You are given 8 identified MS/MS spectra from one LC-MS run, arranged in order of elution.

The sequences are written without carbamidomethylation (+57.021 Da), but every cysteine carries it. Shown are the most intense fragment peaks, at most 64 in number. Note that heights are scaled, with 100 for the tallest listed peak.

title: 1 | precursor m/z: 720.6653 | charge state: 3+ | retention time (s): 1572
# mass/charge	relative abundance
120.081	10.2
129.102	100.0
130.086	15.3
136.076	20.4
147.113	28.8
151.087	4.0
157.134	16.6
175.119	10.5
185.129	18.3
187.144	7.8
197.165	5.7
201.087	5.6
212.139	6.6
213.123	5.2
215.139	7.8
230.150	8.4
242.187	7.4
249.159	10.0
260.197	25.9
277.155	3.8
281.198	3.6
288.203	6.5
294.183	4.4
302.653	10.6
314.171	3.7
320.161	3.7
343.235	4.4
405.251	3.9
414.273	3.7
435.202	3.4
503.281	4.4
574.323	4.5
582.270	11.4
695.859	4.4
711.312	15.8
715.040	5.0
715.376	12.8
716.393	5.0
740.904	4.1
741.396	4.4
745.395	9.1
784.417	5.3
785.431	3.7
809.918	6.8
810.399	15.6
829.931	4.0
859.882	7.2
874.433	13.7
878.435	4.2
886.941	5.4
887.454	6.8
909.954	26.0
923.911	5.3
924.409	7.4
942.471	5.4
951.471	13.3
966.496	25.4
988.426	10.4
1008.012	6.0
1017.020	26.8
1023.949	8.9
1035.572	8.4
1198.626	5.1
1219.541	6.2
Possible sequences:
1) LAEQAERYEEMVEFMER [99%]
Peaks accounted for: immonium F 120.08, immonium Y 136.08, a2 157.13, y1 175.12, b2 185.13, b3 314.17, y3 435.20, y4 582.27, y5 711.31, y13(2+) 859.88, y14(2+) 923.91, y14(2+) M+1 924.41, y15(2+) 988.43, y16(2+) 1023.95

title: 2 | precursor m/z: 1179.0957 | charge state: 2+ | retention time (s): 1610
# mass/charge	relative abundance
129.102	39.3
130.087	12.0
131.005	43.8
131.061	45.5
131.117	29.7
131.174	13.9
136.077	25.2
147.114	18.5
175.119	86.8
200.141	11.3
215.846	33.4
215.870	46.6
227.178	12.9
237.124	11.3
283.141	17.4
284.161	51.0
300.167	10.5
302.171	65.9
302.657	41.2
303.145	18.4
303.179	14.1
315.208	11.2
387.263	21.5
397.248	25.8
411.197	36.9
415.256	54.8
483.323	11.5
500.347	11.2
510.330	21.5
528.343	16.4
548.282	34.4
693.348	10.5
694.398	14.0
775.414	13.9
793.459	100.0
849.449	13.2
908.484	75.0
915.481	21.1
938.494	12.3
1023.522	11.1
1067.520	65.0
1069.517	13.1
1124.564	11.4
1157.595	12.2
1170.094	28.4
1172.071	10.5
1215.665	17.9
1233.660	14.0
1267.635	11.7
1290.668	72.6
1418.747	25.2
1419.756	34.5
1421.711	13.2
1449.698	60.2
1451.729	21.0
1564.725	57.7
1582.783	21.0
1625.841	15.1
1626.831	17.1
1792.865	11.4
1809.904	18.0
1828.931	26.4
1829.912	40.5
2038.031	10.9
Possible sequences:
1) YRVENLYEGPLDDVYATAIR [99%]
Peaks accounted for: immonium Y 136.08, y1 175.12, b2-NH3 303.15, b4 548.28, y6 694.40, b6 775.41, y7 793.46, y8 908.48, y9 1023.52, b8 1067.52, precursor-H2O(2+) 1170.09, y11 1233.66, y12 1290.67, a12 1421.71, b12 1449.70, b13 1564.73, y14 1582.78, y16-NH3 1792.87, y16 1809.90, y18 2038.03

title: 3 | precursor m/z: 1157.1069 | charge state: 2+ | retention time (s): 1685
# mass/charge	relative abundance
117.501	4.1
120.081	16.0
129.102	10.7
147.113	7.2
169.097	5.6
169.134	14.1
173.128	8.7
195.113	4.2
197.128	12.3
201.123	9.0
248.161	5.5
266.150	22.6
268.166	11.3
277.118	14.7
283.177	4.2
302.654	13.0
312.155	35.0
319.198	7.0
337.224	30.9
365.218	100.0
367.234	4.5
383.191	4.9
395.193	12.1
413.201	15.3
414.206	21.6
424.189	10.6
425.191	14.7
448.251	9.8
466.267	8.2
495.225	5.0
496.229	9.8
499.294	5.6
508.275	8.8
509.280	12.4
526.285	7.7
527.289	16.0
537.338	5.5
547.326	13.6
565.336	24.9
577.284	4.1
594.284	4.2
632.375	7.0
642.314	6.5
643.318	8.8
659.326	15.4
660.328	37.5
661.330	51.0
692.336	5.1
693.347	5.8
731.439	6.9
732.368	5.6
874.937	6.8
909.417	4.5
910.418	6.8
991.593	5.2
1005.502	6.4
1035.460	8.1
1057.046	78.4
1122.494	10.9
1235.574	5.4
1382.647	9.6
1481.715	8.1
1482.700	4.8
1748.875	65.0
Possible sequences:
1) TVPPAVPGIVFLSGGQSEEEATK [99%]
Peaks accounted for: immonium F 120.08, y1-H2O 129.10, y1 147.11, a2 173.13, b2 201.12, y2 248.16, internal PPA 266.15, internal PAV 268.17, y3 319.20, internal VPPA 365.22, internal VPGI 367.23, b5-H2O 448.25, b5 466.27, a6 537.34, b6-H2O 547.33, b6 565.34, y5 577.28, y17(2+) 874.94, y10 1035.46, y21(2+) 1057.05, y11 1122.49, y12 1235.57, y13 1382.65, y14 1481.72, y17 1748.88

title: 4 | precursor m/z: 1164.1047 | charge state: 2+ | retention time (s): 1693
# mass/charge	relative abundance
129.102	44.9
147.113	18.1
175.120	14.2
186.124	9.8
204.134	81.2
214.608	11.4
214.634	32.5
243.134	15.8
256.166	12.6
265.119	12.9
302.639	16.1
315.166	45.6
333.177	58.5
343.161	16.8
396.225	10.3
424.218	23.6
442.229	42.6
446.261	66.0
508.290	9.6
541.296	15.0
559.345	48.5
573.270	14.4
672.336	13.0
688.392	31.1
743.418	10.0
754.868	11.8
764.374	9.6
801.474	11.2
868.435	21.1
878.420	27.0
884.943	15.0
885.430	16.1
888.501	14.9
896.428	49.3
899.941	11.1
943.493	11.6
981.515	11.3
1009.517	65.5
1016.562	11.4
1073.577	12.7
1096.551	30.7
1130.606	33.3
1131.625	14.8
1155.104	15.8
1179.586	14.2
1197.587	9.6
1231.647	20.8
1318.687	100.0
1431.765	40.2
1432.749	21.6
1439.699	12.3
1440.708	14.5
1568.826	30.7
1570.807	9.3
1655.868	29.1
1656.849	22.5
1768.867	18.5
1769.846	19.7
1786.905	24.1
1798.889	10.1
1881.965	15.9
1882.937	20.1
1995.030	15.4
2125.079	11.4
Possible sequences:
1) VGVADVMSHISTGGGASLELLEGK [99%]
Peaks accounted for: a2 129.10, y1 147.11, y2-H2O 186.12, y2 204.13, internal LE 243.13, b3 256.17, y3-H2O 315.17, y3 333.18, internal GVAD 343.16, b5-H2O 424.22, b5 442.23, y4 446.26, b6 541.30, y5 559.35, b7 672.34, y6 688.39, b17-H2O(2+) 754.87, y7 801.47, a9 868.44, b9-H2O 878.42, b19(2+) 884.94, y18-NH3(2+) 885.43, y8 888.50, b9 896.43, y19(2+) 943.49, a10 981.52, b10 1009.52, y10 1016.56, y11 1073.58, b11 1096.55, y12 1130.61, precursor-H2O(2+) 1155.10, b12-H2O 1179.59, b12 1197.59, y13 1231.65, y14 1318.69, y15 1431.77, b16 1439.70, b16 M+1 1440.71, y16 1568.83, y17 1655.87, b19 1768.87, y18-NH3 1769.85, y18 1786.91, b20 1881.97, b21 1995.03

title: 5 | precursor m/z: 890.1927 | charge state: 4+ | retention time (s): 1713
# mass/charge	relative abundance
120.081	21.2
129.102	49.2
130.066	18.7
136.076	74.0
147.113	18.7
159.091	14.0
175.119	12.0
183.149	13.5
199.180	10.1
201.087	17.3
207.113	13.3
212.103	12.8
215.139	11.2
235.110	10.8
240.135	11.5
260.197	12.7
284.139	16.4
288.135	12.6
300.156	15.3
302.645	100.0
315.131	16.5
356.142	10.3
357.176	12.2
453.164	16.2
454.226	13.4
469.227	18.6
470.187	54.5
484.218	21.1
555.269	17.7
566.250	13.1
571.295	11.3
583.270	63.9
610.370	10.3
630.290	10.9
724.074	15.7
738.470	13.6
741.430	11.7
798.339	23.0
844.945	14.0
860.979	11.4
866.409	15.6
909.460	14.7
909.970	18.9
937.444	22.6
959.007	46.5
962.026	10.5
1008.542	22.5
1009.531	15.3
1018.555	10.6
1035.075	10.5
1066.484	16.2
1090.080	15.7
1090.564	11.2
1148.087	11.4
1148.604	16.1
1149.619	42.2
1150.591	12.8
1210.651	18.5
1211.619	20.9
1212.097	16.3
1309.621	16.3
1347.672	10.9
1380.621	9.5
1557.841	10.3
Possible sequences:
1) NPEEIPWAQAGADYVVESTGVFTDKDKAAAHLK [90%]
Peaks accounted for: immonium F 120.08, y1-H2O 129.10, immonium Y 136.08, y1 147.11, immonium W 159.09, b2 212.10, y2 260.20, internal AGAD 315.13, internal PEE 356.14, b4-NH3 453.16, internal PEEI 469.23, b4 470.19, b5-NH3 566.25, b5 583.27, y6 610.37, y7 738.47, y16(2+) 844.95, b7 866.41, y17(2+) 909.46, b8 937.44, y18(2+) 959.01, y19(2+) 1008.54, y20(2+) 1090.08, y23(2+) 1211.62

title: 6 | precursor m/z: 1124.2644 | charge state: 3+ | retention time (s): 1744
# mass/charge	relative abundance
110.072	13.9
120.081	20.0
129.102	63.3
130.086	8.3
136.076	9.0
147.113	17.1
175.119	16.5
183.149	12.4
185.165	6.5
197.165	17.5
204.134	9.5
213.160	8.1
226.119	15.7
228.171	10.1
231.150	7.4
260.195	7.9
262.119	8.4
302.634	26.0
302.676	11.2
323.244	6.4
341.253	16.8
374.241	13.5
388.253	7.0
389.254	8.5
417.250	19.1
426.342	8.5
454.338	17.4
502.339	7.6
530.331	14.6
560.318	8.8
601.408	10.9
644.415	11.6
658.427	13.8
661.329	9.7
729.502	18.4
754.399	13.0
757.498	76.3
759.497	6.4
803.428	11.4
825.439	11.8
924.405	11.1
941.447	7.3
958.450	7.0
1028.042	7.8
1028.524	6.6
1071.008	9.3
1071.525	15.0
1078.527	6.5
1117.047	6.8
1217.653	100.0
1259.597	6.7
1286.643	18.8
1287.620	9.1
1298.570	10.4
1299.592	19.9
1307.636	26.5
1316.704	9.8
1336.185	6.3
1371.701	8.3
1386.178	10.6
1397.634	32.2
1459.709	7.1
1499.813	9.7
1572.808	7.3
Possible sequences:
1) KVILFGVPGAFTPTCSNQHVPGFISQAEQLK [90%]
Peaks accounted for: immonium H 110.07, immonium F 120.08, y1-H2O 129.10, y1-NH3 130.09, y1 147.11, internal VI-CO 185.17, internal VI 213.16, internal PGA 226.12, b2 228.17, y2 260.20, b3-H2O 323.24, b3 341.25, internal ILF 374.24, y3 388.25, internal LFGV 417.25, a4 426.34, b4 454.34, b5 601.41, b6 658.43, a7 729.50, b7 757.50, y7 803.43, b19(2+) 1028.04, y19(2+) 1071.01, y11 1217.65, y24(2+) 1307.64, y12 1316.70

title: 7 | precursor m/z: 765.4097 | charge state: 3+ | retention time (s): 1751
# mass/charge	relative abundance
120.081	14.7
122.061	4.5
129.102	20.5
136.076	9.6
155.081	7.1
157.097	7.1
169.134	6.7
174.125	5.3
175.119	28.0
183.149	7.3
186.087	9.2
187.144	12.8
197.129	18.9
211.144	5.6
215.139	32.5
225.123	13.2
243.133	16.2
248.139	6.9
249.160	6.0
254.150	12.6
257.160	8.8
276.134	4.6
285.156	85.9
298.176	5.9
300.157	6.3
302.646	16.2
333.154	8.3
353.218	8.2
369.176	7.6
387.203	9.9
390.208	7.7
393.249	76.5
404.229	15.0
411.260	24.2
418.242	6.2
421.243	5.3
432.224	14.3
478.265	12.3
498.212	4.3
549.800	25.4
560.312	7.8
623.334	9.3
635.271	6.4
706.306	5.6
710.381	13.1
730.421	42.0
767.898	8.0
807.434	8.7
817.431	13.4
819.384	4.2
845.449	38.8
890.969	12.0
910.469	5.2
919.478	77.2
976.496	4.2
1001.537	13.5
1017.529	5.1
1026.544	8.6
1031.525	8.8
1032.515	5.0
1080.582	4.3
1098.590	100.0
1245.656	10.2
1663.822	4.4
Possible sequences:
1) EITLGFVDLLRDDFIEKDR [99%]
Peaks accounted for: immonium F 120.08, y1 175.12, a2 215.14, b2-H2O 225.12, b2 243.13, y3 418.24, y11(2+) 710.38, y12(2+) 767.90, y6 807.43, y13(2+) 817.43, y14(2+) 890.97, y15-H2O(2+) 910.47, y15(2+) 919.48, y17-H2O(2+) 1017.53, y17(2+) 1026.54

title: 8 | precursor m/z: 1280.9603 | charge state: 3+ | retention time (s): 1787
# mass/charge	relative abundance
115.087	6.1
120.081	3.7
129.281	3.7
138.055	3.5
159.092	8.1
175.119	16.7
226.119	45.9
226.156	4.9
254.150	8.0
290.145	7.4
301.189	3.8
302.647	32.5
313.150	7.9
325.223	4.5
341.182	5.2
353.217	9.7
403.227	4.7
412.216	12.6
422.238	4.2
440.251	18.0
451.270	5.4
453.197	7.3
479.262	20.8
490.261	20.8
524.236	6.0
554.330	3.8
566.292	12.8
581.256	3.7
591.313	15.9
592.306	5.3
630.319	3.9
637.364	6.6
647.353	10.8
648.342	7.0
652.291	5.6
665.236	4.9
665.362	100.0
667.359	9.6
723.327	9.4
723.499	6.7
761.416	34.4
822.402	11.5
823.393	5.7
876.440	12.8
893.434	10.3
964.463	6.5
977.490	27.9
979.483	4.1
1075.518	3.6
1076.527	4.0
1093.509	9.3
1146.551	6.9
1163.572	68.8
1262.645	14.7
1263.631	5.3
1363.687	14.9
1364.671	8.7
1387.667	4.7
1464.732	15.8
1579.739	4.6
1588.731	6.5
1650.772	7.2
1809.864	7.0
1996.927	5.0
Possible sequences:
1) VSPQPGVPPEEAGAAVAAESSTGTWTTVWTDGLTSLDR [90%]
Peaks accounted for: immonium W 159.09, y1 175.12, internal PQ 226.12, internal PGV 254.15, y2 290.15, internal SPQ 313.15, y3 403.23, b4 412.22, internal PPEE 453.20, internal PQPGV 479.26, y4 490.26, internal PPEEA 524.24, b6 566.29, internal PPEEAG 581.26, y5 591.31, a7 637.36, b7-H2O 647.35, b7-NH3 648.34, b7 665.36, y7 761.42, y8 876.44, y9 977.49, y10-NH3 1146.55, y10 1163.57, y11 1262.65, y12 1363.69, b15 1387.67, y13 1464.73, y31-H2O(2+) 1579.74, y31(2+) 1588.73, y18 1996.93

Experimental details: Derived from Brachypodium distachyon. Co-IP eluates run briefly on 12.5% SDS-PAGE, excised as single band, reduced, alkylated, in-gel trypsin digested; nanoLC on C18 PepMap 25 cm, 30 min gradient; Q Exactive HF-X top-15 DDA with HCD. Recorded for this sample: material: leaf; health: healthy; extract: co-immunoprecipitation eluate, in-gel trypsin digest. The protease used was trypsin. How were the ions fragmented? By HCD.